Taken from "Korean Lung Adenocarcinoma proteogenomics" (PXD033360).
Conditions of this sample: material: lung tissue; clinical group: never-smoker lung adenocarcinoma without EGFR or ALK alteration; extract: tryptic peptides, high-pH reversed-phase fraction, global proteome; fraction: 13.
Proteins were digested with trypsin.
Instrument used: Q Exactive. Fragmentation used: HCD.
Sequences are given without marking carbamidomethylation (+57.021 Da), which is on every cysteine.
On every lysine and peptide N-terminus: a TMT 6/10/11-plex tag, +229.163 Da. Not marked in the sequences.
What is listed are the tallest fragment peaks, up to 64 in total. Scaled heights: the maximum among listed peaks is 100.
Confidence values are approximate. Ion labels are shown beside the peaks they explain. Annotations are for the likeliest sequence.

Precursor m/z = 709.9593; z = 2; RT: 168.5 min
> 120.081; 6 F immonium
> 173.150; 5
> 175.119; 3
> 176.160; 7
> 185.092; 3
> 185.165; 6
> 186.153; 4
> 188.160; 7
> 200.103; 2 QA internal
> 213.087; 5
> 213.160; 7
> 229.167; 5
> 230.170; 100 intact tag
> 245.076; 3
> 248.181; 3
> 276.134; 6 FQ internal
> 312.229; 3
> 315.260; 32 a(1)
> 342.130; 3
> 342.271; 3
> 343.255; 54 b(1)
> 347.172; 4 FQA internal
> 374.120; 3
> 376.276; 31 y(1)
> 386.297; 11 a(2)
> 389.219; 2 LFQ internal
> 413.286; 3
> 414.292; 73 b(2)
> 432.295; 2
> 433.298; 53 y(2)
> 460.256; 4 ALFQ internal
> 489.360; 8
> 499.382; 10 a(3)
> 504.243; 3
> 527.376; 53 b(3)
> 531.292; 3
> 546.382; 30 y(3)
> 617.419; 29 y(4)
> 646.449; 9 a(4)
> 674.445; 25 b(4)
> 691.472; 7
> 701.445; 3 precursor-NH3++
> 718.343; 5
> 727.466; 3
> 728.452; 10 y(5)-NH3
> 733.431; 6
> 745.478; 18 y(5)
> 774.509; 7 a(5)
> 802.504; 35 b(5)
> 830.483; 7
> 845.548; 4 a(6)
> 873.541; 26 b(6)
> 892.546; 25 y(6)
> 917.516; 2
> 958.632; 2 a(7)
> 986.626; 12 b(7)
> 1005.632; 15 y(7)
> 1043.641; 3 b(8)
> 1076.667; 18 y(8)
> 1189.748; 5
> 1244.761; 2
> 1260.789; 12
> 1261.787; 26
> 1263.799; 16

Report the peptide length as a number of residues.
Residues: 9.

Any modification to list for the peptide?
No modifications to list.

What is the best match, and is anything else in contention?
LALFQAIGK - near certain, 99%